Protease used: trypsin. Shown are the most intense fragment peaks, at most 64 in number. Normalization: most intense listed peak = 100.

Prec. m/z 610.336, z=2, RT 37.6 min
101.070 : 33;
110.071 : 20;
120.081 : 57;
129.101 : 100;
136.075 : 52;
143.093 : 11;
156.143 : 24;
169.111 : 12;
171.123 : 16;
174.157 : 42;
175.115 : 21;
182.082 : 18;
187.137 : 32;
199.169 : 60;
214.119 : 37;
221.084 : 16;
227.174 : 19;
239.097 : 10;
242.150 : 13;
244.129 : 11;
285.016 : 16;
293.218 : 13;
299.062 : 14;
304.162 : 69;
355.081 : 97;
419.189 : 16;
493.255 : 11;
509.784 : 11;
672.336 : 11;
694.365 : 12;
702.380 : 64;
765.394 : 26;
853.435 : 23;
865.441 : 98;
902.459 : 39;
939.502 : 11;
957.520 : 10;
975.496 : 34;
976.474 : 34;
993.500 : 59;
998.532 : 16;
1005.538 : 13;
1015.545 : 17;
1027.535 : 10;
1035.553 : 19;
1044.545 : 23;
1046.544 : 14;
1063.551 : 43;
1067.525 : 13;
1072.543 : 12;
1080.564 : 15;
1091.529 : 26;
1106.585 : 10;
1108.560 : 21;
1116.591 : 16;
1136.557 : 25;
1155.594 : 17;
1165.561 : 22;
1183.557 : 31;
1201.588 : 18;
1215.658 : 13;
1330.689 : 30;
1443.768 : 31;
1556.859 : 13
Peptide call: LLQYGLIDER [0.99]
Formula: C55H90N14O17
Intensity explained: 28%
Bonds covered: 6 of 9
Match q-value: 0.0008
Observed mass: 1218.657 Da
Residues whose order the peaks leave open: G5-I7, E9-R10
Fragment matches: y2 304.16, y3 419.19, y6 702.38, y7 865.44, y8 993.50, y9 1106.59, b2 227.17, y8-H2O 975.50, y8-NH3 976.47, Imm-Q 101.07, Imm-Y 136.08